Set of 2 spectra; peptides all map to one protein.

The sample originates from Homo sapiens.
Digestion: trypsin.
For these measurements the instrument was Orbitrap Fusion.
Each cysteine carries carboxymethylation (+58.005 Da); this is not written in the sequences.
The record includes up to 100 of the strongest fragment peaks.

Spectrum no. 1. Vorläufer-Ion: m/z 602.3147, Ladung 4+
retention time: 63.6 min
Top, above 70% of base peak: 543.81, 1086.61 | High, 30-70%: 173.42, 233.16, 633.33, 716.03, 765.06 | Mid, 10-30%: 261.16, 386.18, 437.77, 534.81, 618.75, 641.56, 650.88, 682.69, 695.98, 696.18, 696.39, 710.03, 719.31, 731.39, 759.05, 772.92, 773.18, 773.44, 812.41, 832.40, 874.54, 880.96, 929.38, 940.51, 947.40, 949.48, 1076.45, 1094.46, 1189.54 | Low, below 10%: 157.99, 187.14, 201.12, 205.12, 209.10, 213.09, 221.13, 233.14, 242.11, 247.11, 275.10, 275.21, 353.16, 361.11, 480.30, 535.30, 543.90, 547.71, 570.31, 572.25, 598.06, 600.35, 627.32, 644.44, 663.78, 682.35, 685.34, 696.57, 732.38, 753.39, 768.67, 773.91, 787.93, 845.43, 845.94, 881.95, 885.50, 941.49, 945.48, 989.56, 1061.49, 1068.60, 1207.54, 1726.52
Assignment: LFTFHADICTLPDTEKQIKK
Match confidence: confident, 99%
Interpreted peaks:
- y2, 275.21
- y5, 644.44
- y7, 874.54
- y7(2+), 437.77
- y8, 989.56
- y9, 1086.61
- y9(2+), 543.81
- y10(2+), 600.35
- y11(2+), 650.88
- y12(2+), 731.39
- y13(2+), 787.93
- y14(2+), 845.43
- y15(2+), 880.96
- y16(2+), 949.48
- y16(3+), 633.33
- y17(3+), 682.35
- y18(3+), 716.03
- y19(3+), 765.06
- b2, 261.16
- b7, 832.40
- b8, 945.48
- b10, 1207.54
- y9-H2O, 1068.60
- y9-H2O(2+), 534.81
- y9-NH3(2+), 535.30
- b10-H2O, 1189.54
- a2, 233.16
- prec-NH3(4+), 598.06
- int. HA, 209.10
- int. PD, 213.09
- int. IC-CO, 247.11
- int. IC, 275.10
- int. TFH, 386.18
- y17(3+) isotope, 682.69
- y14(2+) isotope, 845.94

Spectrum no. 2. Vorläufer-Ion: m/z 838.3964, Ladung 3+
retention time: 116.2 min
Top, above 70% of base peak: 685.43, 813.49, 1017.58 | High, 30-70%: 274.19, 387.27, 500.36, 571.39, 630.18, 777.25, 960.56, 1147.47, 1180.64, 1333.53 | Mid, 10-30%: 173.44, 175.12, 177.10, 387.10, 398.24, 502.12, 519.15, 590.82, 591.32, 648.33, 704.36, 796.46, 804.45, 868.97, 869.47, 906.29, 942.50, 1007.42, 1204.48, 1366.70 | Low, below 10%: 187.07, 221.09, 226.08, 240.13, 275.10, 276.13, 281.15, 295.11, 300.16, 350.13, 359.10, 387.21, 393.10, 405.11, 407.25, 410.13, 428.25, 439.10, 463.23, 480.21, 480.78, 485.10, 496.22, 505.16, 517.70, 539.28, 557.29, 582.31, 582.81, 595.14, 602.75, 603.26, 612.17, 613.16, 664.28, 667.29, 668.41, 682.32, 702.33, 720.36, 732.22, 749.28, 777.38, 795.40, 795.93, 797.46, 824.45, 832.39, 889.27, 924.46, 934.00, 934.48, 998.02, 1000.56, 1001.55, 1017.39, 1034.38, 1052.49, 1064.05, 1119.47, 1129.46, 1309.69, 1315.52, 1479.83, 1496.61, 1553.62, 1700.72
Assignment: [Gln->pyro-Glu]-QNCDQFEKLGEYGFQNALIVR
Match confidence: confident, 99%
Interpreted peaks:
- y1, 175.12
- y2, 274.19
- y3, 387.27
- y4, 500.36
- y5, 571.39
- y6, 685.43
- y7, 813.49
- y7(2+), 407.25
- y8, 960.56
- y8(2+), 480.78
- y9, 1017.58
- y10, 1180.64
- y10(2+), 590.82
- y11, 1309.69
- y12, 1366.70
- y14(2+), 804.45
- y15(2+), 868.97
- y16(2+), 942.50
- y18(2+), 1064.05
- b2, 226.08
- b3, 387.10
- b4, 502.12
- b5, 630.18
- b6, 777.25
- b7, 906.29
- b8, 1034.38
- b8(2+), 517.70
- b9, 1147.47
- b10, 1204.48
- b10(2+), 602.75
- b11, 1333.53
- b12, 1496.61
- b13, 1553.62
- b17(2+), 1007.42
- y6-NH3, 668.41
- y7-NH3, 796.46
- y9-NH3, 1000.56
- y10-NH3(2+), 582.31
- y14-NH3(2+), 795.93
- y16-NH3(2+), 934.00
- y17-NH3(2+), 998.02
- b4-NH3, 485.10
- b5-H2O, 612.17
- b5-NH3, 613.16
- b7-NH3, 889.27
- b9-H2O, 1129.46
- b11-H2O, 1315.52
- a3, 359.10
- a9, 1119.47
- prec-H2O(3+), 832.39
- int. GE, 187.07
- int. YG, 221.09
- int. QF, 276.13
- int. LGE, 300.16
- int. GEY, 350.13
- int. CDQ, 405.11
- int. EKLG, 428.25
- int. YGFQ, 496.22
- int. NCDQ, 519.15
- y10-NH3(2+) isotope, 582.81
- b10(2+) isotope, 603.26
- y15(2+) isotope, 869.47

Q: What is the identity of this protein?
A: Albumin (ALB, P02769, Bos taurus).

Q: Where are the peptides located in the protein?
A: QNCDQFEKLGEYGFQNALIVR (413-433), LFTFHADICTLPDTEKQIKK (529-548).

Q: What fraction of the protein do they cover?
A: Residues covered: 41; residues in the protein: 607; coverage: 7%.